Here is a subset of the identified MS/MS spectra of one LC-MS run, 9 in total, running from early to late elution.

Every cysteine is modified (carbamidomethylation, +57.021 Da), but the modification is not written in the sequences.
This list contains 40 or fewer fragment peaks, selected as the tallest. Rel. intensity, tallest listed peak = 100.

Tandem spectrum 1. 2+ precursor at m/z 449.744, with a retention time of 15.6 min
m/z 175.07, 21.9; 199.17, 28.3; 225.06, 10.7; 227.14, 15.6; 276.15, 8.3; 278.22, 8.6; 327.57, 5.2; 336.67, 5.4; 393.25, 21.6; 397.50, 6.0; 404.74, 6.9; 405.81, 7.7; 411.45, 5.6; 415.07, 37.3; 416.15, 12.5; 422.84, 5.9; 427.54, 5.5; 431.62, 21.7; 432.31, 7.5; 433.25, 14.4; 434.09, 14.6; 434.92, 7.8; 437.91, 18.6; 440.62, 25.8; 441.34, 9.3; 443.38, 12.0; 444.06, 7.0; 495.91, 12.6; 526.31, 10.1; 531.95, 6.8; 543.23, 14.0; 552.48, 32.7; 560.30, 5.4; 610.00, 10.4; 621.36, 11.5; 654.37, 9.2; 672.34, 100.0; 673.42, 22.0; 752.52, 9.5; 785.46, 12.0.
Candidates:
1. LLEQHMK (prob. 99%)
Matched peaks:
m/z 175.07, 21.9 ?; 199.17, 28.3 a2; 225.06, 10.7 ?; 227.14, 15.6 b2; 276.15, 8.3 ?; 278.22, 8.6 y2; 327.57, 5.2 ?; 336.67, 5.4 y5^2; 393.25, 21.6 y6^2; 397.50, 6.0 ?; 404.74, 6.9 ?; 405.81, 7.7 ?; 411.45, 5.6 ?; 415.07, 37.3 y3; 416.15, 12.5 y3+i; 422.84, 5.9 ?; 427.54, 5.5 ?; 431.62, 21.7 ?; 432.31, 7.5 ?; 433.25, 14.4 ?; 434.09, 14.6 ?; 434.92, 7.8 ?; 437.91, 18.6 ?; 440.62, 25.8 precursor-H2O^2; 441.34, 9.3 ?; 443.38, 12.0 ?; 444.06, 7.0 ?; 495.91, 12.6 ?; 526.31, 10.1 y4-NH3; 531.95, 6.8 ?; 543.23, 14.0 y4; 552.48, 32.7 ?; 560.30, 5.4 ?; 610.00, 10.4 ?; 621.36, 11.5 b5; 654.37, 9.2 y5-H2O; 672.34, 100.0 y5; 673.42, 22.0 y5+i; 752.52, 9.5 b6; 785.46, 12.0 y6.

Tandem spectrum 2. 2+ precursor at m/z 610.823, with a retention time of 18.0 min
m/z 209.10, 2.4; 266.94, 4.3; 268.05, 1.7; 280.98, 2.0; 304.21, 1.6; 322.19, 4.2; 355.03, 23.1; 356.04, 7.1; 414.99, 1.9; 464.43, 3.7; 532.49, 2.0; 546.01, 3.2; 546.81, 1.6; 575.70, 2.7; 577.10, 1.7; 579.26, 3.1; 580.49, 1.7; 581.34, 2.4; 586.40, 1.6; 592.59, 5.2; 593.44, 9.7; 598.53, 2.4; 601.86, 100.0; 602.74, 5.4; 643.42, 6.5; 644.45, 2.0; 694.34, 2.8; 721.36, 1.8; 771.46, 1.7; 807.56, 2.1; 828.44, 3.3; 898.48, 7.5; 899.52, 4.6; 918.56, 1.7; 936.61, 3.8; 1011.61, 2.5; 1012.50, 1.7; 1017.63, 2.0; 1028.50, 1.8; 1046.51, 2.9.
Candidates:
1. QREIIYNER (prob. 99%)
Matched peaks:
m/z 209.10, 2.4 ?; 266.94, 4.3 ?; 268.05, 1.7 ?; 280.98, 2.0 ?; 304.21, 1.6 y2; 322.19, 4.2 ?; 355.03, 23.1 ?; 356.04, 7.1 ?; 414.99, 1.9 ?; 464.43, 3.7 ?; 532.49, 2.0 ?; 546.01, 3.2 ?; 546.81, 1.6 ?; 575.70, 2.7 ?; 577.10, 1.7 ?; 579.26, 3.1 ?; 580.49, 1.7 ?; 581.34, 2.4 y4; 586.40, 1.6 ?; 592.59, 5.2 ?; 593.44, 9.7 ?; 598.53, 2.4 ?; 601.86, 100.0 precursor-H2O^2; 602.74, 5.4 ?; 643.42, 6.5 ?; 644.45, 2.0 ?; 694.34, 2.8 y5; 721.36, 1.8 ?; 771.46, 1.7 ?; 807.56, 2.1 y6; 828.44, 3.3 ?; 898.48, 7.5 ?; 899.52, 4.6 ?; 918.56, 1.7 ?; 936.61, 3.8 y7; 1011.61, 2.5 ?; 1012.50, 1.7 ?; 1017.63, 2.0 ?; 1028.50, 1.8 ?; 1046.51, 2.9 b8.

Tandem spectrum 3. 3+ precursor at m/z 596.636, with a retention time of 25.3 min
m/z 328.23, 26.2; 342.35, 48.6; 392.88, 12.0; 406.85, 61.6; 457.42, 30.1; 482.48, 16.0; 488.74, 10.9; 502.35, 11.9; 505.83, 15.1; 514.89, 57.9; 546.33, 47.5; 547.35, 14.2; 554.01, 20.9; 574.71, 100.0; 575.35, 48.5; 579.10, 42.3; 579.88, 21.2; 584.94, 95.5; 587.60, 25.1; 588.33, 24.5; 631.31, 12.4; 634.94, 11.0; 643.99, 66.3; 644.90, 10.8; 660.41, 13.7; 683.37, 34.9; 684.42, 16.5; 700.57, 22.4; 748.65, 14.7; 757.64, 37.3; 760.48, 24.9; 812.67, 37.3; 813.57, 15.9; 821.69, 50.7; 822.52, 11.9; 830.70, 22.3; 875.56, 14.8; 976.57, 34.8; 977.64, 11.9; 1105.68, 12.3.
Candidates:
1. RELFHETDEEINKK (prob. 99%)
Matched peaks:
m/z 328.23, 26.2 ?; 342.35, 48.6 b5^2; 392.88, 12.0 ?; 406.85, 61.6 b6^2; 457.42, 30.1 b7^2; 482.48, 16.0 ?; 488.74, 10.9 y8^2; 502.35, 11.9 y4; 505.83, 15.1 b8-H2O^2; 514.89, 57.9 b8^2; 546.33, 47.5 b4; 547.35, 14.2 b4+i; 554.01, 20.9 ?; 574.71, 100.0 ?; 575.35, 48.5 ?; 579.10, 42.3 b9^2; 579.88, 21.2 ?; 584.94, 95.5 ?; 587.60, 25.1 ?; 588.33, 24.5 ?; 631.31, 12.4 y5; 634.94, 11.0 b10-H2O^2; 643.99, 66.3 b10^2; 644.90, 10.8 ?; 660.41, 13.7 ?; 683.37, 34.9 b5; 684.42, 16.5 b5+i; 700.57, 22.4 b11^2; 748.65, 14.7 ?; 757.64, 37.3 b12^2; 760.48, 24.9 y6; 812.67, 37.3 ?; 813.57, 15.9 ?; 821.69, 50.7 b13^2; 822.52, 11.9 ?; 830.70, 22.3 ?; 875.56, 14.8 y7; 976.57, 34.8 y8; 977.64, 11.9 y8+i; 1105.68, 12.3 y9.

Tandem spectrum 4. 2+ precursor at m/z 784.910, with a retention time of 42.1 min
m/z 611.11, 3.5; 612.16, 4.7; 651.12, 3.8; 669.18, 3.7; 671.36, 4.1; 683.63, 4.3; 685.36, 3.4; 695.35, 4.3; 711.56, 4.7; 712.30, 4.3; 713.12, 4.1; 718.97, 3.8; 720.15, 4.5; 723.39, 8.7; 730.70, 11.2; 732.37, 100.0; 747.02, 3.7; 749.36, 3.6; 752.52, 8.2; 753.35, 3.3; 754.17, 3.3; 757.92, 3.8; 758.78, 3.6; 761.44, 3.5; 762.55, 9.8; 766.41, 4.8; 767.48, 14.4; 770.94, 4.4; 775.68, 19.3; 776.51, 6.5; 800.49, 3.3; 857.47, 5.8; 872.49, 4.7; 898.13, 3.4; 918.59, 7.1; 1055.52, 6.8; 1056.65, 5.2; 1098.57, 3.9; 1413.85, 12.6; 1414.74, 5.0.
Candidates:
1. LNKDQIKEEMLAH (prob. 90%)
Matched peaks:
m/z 611.11, 3.5 ?; 612.16, 4.7 ?; 651.12, 3.8 ?; 669.18, 3.7 ?; 671.36, 4.1 y11^2; 683.63, 4.3 ?; 685.36, 3.4 ?; 695.35, 4.3 b6-NH3; 711.56, 4.7 ?; 712.30, 4.3 b6; 713.12, 4.1 ?; 718.97, 3.8 ?; 720.15, 4.5 ?; 723.39, 8.7 ?; 730.70, 11.2 ?; 732.37, 100.0 ?; 747.02, 3.7 ?; 749.36, 3.6 ?; 752.52, 8.2 ?; 753.35, 3.3 ?; 754.17, 3.3 ?; 757.92, 3.8 ?; 758.78, 3.6 ?; 761.44, 3.5 ?; 762.55, 9.8 ?; 766.41, 4.8 ?; 767.48, 14.4 ?; 770.94, 4.4 ?; 775.68, 19.3 precursor-H2O^2; 776.51, 6.5 ?; 800.49, 3.3 ?; 857.47, 5.8 y7; 872.49, 4.7 ?; 898.13, 3.4 ?; 918.59, 7.1 ?; 1055.52, 6.8 ?; 1056.65, 5.2 ?; 1098.57, 3.9 ?; 1413.85, 12.6 b12; 1414.74, 5.0 b12+i.

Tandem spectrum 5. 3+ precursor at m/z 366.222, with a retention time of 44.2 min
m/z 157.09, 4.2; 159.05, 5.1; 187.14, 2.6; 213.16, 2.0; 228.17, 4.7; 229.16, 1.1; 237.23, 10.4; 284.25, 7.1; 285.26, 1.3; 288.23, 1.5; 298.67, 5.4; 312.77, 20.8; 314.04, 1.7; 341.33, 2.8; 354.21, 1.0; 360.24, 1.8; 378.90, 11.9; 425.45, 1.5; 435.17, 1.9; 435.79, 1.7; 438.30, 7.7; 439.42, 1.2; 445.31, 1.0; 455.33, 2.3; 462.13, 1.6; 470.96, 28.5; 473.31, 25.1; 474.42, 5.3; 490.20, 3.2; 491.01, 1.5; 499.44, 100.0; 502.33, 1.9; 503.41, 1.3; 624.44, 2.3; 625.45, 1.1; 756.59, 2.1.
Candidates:
1. VGALPWPTKK (prob. 99%)
Matched peaks:
m/z 157.09, 4.2 b2; 159.05, 5.1 immonium W; 187.14, 2.6 ?; 213.16, 2.0 ?; 228.17, 4.7 b3; 229.16, 1.1 ?; 237.23, 10.4 y4^2; 284.25, 7.1 ?; 285.26, 1.3 ?; 288.23, 1.5 ?; 298.67, 5.4 ?; 312.77, 20.8 b6^2; 314.04, 1.7 ?; 341.33, 2.8 b4; 354.21, 1.0 ?; 360.24, 1.8 ?; 378.90, 11.9 y6^2; 425.45, 1.5 ?; 435.17, 1.9 ?; 435.79, 1.7 ?; 438.30, 7.7 b5; 439.42, 1.2 b5+i; 445.31, 1.0 ?; 455.33, 2.3 y4-H2O; 462.13, 1.6 ?; 470.96, 28.5 y8^2; 473.31, 25.1 y4; 474.42, 5.3 y4+i; 490.20, 3.2 ?; 491.01, 1.5 ?; 499.44, 100.0 y9^2; 502.33, 1.9 ?; 503.41, 1.3 ?; 624.44, 2.3 b6; 625.45, 1.1 b6+i; 756.59, 2.1 y6.

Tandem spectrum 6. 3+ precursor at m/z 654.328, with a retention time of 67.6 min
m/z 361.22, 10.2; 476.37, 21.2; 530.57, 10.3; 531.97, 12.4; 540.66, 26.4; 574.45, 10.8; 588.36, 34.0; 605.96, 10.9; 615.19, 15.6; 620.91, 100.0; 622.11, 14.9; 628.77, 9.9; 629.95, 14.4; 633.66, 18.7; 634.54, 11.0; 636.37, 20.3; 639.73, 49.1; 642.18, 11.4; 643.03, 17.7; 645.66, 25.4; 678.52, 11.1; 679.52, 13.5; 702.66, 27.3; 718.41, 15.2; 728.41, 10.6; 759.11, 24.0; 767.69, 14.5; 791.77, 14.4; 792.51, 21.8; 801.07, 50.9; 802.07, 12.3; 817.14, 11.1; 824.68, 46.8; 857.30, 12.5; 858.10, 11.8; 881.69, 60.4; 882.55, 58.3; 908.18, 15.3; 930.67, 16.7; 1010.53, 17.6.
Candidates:
1. TPDMIKQHEYLEDITK (prob. 99%)
Matched peaks:
m/z 361.22, 10.2 y3; 476.37, 21.2 y4; 530.57, 10.3 ?; 531.97, 12.4 b9-H2O^2; 540.66, 26.4 b9^2; 574.45, 10.8 y9^2; 588.36, 34.0 y14^3 or y5-NH3; 605.96, 10.9 b15^3; 615.19, 15.6 ?; 620.91, 100.0 y15^3; 622.11, 14.9 ?; 628.77, 9.9 ?; 629.95, 14.4 ?; 633.66, 18.7 ?; 634.54, 11.0 ?; 636.37, 20.3 ?; 639.73, 49.1 ?; 642.18, 11.4 ?; 643.03, 17.7 ?; 645.66, 25.4 ?; 678.52, 11.1 ?; 679.52, 13.5 ?; 702.66, 27.3 y11^2; 718.41, 15.2 y6; 728.41, 10.6 ?; 759.11, 24.0 y12^2; 767.69, 14.5 ?; 791.77, 14.4 ?; 792.51, 21.8 ?; 801.07, 50.9 b13^2; 802.07, 12.3 ?; 817.14, 11.1 ?; 824.68, 46.8 y13^2; 857.30, 12.5 ?; 858.10, 11.8 ?; 881.69, 60.4 y7; 882.55, 58.3 ?; 908.18, 15.3 b15^2; 930.67, 16.7 y15^2; 1010.53, 17.6 y8.

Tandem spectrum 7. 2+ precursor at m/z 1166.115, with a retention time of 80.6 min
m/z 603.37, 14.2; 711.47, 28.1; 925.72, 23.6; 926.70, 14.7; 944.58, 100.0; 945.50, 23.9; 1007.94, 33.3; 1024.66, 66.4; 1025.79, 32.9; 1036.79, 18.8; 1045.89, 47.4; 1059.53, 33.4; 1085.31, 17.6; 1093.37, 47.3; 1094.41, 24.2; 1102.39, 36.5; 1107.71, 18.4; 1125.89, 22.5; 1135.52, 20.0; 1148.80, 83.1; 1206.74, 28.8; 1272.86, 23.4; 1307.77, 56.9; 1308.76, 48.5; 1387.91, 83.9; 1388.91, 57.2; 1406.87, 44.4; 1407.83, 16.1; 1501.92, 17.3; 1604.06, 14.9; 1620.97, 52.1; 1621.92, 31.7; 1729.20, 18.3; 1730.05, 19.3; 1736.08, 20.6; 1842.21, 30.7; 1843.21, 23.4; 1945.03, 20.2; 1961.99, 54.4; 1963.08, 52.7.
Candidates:
1. KLKPEDTIVTFDNGGIIGDGNK (prob. 99%)
Matched peaks:
m/z 603.37, 14.2 y6; 711.47, 28.1 b6; 925.72, 23.6 b8; 926.70, 14.7 b8+i; 944.58, 100.0 y10; 945.50, 23.9 y10+i; 1007.94, 33.3 b19^2; 1024.66, 66.4 b9; 1025.79, 32.9 b9+i; 1036.79, 18.8 ?; 1045.89, 47.4 y20^2; 1059.53, 33.4 y11; 1085.31, 17.6 ?; 1093.37, 47.3 b21^2 or y21-H2O^2; 1094.41, 24.2 ?; 1102.39, 36.5 y21^2; 1107.71, 18.4 b10-H2O; 1125.89, 22.5 b10; 1135.52, 20.0 ?; 1148.80, 83.1 ?; 1206.74, 28.8 y12; 1272.86, 23.4 b11; 1307.77, 56.9 y13; 1308.76, 48.5 y13+i; 1387.91, 83.9 b12; 1388.91, 57.2 b12+i; 1406.87, 44.4 y14; 1407.83, 16.1 y14+i; 1501.92, 17.3 b13; 1604.06, 14.9 ?; 1620.97, 52.1 y16; 1621.92, 31.7 y16+i; 1729.20, 18.3 b16; 1730.05, 19.3 b16+i; 1736.08, 20.6 y17; 1842.21, 30.7 b17; 1843.21, 23.4 b17+i; 1945.03, 20.2 y19-NH3; 1961.99, 54.4 y19; 1963.08, 52.7 y19+i.

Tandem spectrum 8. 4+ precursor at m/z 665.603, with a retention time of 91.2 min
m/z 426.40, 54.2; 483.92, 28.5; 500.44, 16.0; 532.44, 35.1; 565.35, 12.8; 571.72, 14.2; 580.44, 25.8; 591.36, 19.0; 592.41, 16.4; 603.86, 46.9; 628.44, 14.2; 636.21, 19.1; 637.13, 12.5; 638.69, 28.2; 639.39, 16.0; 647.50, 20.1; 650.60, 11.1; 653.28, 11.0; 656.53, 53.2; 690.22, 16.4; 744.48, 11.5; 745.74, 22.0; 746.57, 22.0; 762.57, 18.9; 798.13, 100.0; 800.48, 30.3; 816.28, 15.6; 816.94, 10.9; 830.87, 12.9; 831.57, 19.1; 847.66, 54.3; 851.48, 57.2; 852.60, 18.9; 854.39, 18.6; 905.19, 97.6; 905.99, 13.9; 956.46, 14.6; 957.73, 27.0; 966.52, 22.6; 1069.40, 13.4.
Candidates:
1. VNIHQPGPGVGGHCLAVDPYFIIAK (prob. 90%)
Matched peaks:
m/z 426.40, 54.2 y7^2 or y4-H2O; 483.92, 28.5 y8^2; 500.44, 16.0 b10^2; 532.44, 35.1 b16^3; 565.35, 12.8 ?; 571.72, 14.2 ?; 580.44, 25.8 ?; 591.36, 19.0 y5; 592.41, 16.4 ?; 603.86, 46.9 b18^3; 628.44, 14.2 ?; 636.21, 19.1 ?; 637.13, 12.5 ?; 638.69, 28.2 ?; 639.39, 16.0 ?; 647.50, 20.1 ?; 650.60, 11.1 ?; 653.28, 11.0 ?; 656.53, 53.2 ?; 690.22, 16.4 ?; 744.48, 11.5 ?; 745.74, 22.0 ?; 746.57, 22.0 ?; 762.57, 18.9 b15^2; 798.13, 100.0 b16^2; 800.48, 30.3 ?; 816.28, 15.6 y23^3; 816.94, 10.9 ?; 830.87, 12.9 y15^2; 831.57, 19.1 ?; 847.66, 54.3 b17^2; 851.48, 57.2 y7; 852.60, 18.9 y7+i; 854.39, 18.6 y24^3; 905.19, 97.6 b18^2; 905.99, 13.9 ?; 956.46, 14.6 ?; 957.73, 27.0 y18^2; 966.52, 22.6 y8; 1069.40, 13.4 ?.

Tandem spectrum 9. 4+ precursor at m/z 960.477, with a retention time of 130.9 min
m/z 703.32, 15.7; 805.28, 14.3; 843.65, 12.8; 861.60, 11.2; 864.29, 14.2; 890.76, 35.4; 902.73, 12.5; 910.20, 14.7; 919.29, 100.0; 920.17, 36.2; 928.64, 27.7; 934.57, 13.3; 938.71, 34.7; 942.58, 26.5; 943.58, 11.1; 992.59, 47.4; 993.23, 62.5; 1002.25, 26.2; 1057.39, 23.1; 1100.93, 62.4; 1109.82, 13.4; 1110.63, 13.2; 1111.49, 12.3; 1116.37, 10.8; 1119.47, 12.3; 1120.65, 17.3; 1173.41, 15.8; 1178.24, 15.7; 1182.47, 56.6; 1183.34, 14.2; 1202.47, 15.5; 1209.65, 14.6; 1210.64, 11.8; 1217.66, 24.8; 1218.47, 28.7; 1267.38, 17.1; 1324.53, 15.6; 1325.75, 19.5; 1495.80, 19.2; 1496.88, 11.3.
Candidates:
1. KLQDDCPSAYQVAYSEFGPVVAAHLGSGGLGLGYVGR (prob. 90%)
Matched peaks:
m/z 703.32, 15.7 b12^2 or y7-H2O; 805.28, 14.3 ?; 843.65, 12.8 ?; 861.60, 11.2 ?; 864.29, 14.2 ?; 890.76, 35.4 y19^2; 902.73, 12.5 ?; 910.20, 14.7 y20-H2O^2; 919.29, 100.0 y20^2; 920.17, 36.2 ?; 928.64, 27.7 b16^2; 934.57, 13.3 ?; 938.71, 34.7 ?; 942.58, 26.5 ?; 943.58, 11.1 ?; 992.59, 47.4 y21^2; 993.23, 62.5 ?; 1002.25, 26.2 b17^2; 1057.39, 23.1 y22^2; 1100.93, 62.4 y23^2; 1109.82, 13.4 ?; 1110.63, 13.2 ?; 1111.49, 12.3 ?; 1116.37, 10.8 ?; 1119.47, 12.3 ?; 1120.65, 17.3 ?; 1173.41, 15.8 ?; 1178.24, 15.7 b21^2; 1182.47, 56.6 y24^2; 1183.34, 14.2 ?; 1202.47, 15.5 ?; 1209.65, 14.6 ?; 1210.64, 11.8 ?; 1217.66, 24.8 y25^2; 1218.47, 28.7 ?; 1267.38, 17.1 y26^2; 1324.53, 15.6 ?; 1325.75, 19.5 y14-NH3; 1495.80, 19.2 ?; 1496.88, 11.3 ?.

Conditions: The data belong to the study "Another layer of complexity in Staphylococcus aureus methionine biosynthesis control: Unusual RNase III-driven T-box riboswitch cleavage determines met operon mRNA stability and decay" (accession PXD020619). Material from Staphylococcus aureus subsp. aureus str. Newman was analysed. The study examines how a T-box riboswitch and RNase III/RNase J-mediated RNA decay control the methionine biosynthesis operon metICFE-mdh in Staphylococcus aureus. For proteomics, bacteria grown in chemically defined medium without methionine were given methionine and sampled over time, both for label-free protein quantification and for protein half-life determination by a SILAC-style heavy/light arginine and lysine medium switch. Peptides were generated by digestion with trypsin. Fragmentation: CID. Fragments were measured at unit resolution, so match them within 0.5 m/z.